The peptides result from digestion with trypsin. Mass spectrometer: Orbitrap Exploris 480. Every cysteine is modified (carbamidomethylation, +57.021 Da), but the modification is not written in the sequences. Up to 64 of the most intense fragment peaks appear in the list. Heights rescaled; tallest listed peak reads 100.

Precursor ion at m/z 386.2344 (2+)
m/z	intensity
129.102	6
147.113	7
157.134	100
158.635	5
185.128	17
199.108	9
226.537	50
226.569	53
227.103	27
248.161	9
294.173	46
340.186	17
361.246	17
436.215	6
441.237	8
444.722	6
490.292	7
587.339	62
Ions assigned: {"y1-H2O": 129.102, "y1": 147.113, "a2": 157.134, "b2": 185.128, "PE-CO internal": 199.108, "PE internal": 227.103, "y2": 248.161, "y5++": 294.173, "LPE internal": 340.186, "y3": 361.246, "PELT internal": 441.237, "y4": 490.292, "y5": 587.339}
Top hit: ALPELTK
Posterior probability: 0.60
Competing matches: AIPELTK (confidence 0.35)